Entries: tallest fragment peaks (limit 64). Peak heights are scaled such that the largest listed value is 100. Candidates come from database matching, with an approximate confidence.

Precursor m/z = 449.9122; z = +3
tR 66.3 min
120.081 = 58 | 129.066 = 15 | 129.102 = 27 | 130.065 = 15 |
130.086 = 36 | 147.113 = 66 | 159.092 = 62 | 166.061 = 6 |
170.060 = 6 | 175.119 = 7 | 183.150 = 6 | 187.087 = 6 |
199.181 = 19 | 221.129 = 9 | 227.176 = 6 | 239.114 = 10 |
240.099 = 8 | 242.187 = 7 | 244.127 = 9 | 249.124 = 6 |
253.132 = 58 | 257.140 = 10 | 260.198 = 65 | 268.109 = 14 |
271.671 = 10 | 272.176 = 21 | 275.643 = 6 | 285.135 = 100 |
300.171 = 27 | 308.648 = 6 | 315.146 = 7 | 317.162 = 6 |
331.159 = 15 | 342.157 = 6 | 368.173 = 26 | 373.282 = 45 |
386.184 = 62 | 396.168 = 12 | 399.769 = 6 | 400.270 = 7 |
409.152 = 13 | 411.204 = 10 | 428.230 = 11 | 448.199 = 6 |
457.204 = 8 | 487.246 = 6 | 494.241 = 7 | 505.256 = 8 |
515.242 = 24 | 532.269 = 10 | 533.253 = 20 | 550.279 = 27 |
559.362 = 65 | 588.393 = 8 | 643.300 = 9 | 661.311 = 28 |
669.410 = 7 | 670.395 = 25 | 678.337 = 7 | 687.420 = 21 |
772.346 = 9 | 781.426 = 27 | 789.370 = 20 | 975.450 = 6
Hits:
* FHTFQQWLIK (near certain)
PTMs: none
Monoisotopic mass: 1346.7135 Da
Mass error: +0.9 ppm
Bond coverage: 8 of 9
Measured neutral mass: 1346.715 Da
Labelled peaks:
120.081 = 58 = F immonium | 129.066 = 15 = ? | 129.102 = 27 = y1-H2O+ | 130.065 = 15 = ? |
130.086 = 36 = y1-NH3+ | 147.113 = 66 = y1+ | 159.092 = 62 = W immonium | 166.061 = 6 = ? |
170.060 = 6 = ? | 175.119 = 7 = ? | 183.150 = 6 = ? | 187.087 = 6 = ? |
199.181 = 19 = internal LI-CO | 221.129 = 9 = internal TF-CO | 227.176 = 6 = internal LI | 239.114 = 10 = internal HT |
240.099 = 8 = ? | 242.187 = 7 = y2-H2O+ | 244.127 = 9 = ? | 249.124 = 6 = internal TF |
253.132 = 58 = ? | 257.140 = 10 = a2+ | 260.198 = 65 = y2+ | 268.109 = 14 = ? |
271.671 = 10 = y4-NH3++ | 272.176 = 21 = internal WL-CO | 275.643 = 6 = ? | 285.135 = 100 = b2+ |
300.171 = 27 = internal WL | 308.648 = 6 = ? | 315.146 = 7 = internal QW | 317.162 = 6 = ? |
331.159 = 15 = b5++ | 342.157 = 6 = ? | 368.173 = 26 = b3-H2O+ | 373.282 = 45 = y3+ |
386.184 = 62 = b3+ | 396.168 = 12 = ? | 399.769 = 6 = ? | 400.270 = 7 = ? |
409.152 = 13 = ? | 411.204 = 10 = ? | 428.230 = 11 = internal QWL | 448.199 = 6 = ? |
457.204 = 8 = ? | 487.246 = 6 = ? | 494.241 = 7 = ? | 505.256 = 8 = a4+ |
515.242 = 24 = b4-H2O+ | 532.269 = 10 = ? | 533.253 = 20 = b4+ | 550.279 = 27 = ? |
559.362 = 65 = y4+ | 588.393 = 8 = ? | 643.300 = 9 = b5-H2O+ | 661.311 = 28 = b5+ |
669.410 = 7 = ? | 670.395 = 25 = y5-NH3+ | 678.337 = 7 = ? | 687.420 = 21 = y5+ |
772.346 = 9 = b6-NH3+ | 781.426 = 27 = ? | 789.370 = 20 = b6+ | 975.450 = 6 = b7+

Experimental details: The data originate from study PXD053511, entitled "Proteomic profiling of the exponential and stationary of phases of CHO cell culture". organism=Cricetulus griseus. Experimental condition: strain: CHO-K1GS (non-antibody producing); material: cell pellet; medium: CD FortiCHO with 4 mM L-glutamine; treatment: cycloheximide before harvest; dose: 100 µg/ml for 5 min; time: 96 h (exponential phase). Protease: trypsin. Spectra were acquired by HCD fragmentation; the instrument was Orbitrap Eclipse.